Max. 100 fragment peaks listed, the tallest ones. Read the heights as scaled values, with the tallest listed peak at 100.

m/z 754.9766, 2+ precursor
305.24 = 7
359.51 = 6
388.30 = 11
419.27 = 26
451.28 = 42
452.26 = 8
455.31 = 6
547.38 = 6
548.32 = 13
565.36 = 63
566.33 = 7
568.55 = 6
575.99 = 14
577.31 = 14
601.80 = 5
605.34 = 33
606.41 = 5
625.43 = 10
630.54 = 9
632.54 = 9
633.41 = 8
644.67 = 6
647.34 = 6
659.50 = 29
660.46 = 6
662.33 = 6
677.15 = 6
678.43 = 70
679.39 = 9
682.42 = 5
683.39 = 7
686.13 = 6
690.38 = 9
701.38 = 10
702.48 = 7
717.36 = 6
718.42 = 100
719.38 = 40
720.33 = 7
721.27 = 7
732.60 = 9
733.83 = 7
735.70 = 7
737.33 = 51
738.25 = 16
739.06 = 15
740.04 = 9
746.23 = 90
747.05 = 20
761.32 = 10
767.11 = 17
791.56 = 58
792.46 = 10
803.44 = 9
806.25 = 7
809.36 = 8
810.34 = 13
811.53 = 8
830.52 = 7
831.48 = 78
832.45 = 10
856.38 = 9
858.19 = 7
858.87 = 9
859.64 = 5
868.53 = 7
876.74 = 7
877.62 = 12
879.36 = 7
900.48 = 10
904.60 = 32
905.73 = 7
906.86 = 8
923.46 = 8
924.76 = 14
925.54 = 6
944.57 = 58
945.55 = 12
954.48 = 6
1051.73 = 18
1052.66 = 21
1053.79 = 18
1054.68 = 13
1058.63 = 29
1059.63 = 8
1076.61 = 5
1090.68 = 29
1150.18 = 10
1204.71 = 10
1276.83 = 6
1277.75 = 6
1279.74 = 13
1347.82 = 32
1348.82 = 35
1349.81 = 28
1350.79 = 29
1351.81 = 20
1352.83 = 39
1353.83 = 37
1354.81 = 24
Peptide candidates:
1) (tmtpro)-NWLLLNK(tmtpro)	0.99
Modified residues: a TMTpro tag on the N-terminus and a TMTpro tag on K7 | Theoretical neutral mass: 1507.9372 Da | Neutral mass: 1507.939 Da | Order taken from the database: none
Fragment assignments: {"419.27": "b1", "451.28": "y1", "452.26": "y1 iso1", "547.38": "y2-H2O", "548.32": "y2-NH3", "565.36": "y2", "566.33": "y2 iso1", "577.31": "a2", "605.34": "b2", "606.41": "b2 iso1", "678.43": "y3", "679.39": "y3 iso1", "690.38": "a3", "701.38": "b3-NH3", "718.42": "b3", "719.38": "b3 iso1", "746.23": "precursor-H2O^2", "791.56": "y4", "792.46": "y4 iso1", "831.48": "b4", "832.45": "b4 iso1", "904.60": "y5", "905.73": "y5 iso1", "944.57": "b5", "945.55": "b5 iso1", "1058.63": "b6", "1059.63": "b6 iso1", "1090.68": "y6"}

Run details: The sample analysed here came from Rattus norvegicus. Sample conditions: strain: Sprague Dawley; material: supraoptic nucleus (neuronal cell bodies); group: treatments mixed within TMT plex: control and 48 h water deprivation; fraction: 13. Proteolysis was carried out with trypsin. Note that the data were acquired on Orbitrap Fusion Lumos with CID fragmentation. Fragment m/z values are accurate only to about 0.5.